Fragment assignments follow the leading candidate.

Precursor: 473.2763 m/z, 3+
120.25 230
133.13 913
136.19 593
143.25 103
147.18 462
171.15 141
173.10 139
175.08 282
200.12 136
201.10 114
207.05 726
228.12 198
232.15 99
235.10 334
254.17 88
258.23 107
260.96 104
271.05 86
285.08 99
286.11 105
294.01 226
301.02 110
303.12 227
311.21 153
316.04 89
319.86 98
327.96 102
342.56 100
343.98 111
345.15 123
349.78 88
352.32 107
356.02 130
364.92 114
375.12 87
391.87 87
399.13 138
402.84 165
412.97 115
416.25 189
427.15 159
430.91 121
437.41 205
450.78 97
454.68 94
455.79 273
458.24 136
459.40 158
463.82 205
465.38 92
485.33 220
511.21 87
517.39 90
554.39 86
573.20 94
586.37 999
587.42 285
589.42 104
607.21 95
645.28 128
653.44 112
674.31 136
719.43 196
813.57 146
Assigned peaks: y1+ (175.08) | y2+ (303.12) | y3+ (416.25) | y5+ (586.37) | y7+ (813.57) | y8++ (463.82) | b2+ (235.10) | b7+ (719.43) | y2-NH3+ (286.11) | a2+ (207.05) | imm. Y (136.19) | y5+ isotope (587.42)
Matches:
* AYLSGLNIIGLQR 99%
Mods: none
Monoisotopic mass: 1416.8089 Da
Species: Methylorubrum extorquens

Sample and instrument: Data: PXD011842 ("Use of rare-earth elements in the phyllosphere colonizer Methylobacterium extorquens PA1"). Origin (species): Methylorubrum extorquens PA1. Recorded for this sample: strain: PA1; material: bacterial cells. Protease: trypsin. Peptides were fragmented with HCD and the spectra were recorded on Orbitrap Fusion. MS2 resolution: low (0.5 m/z tolerance).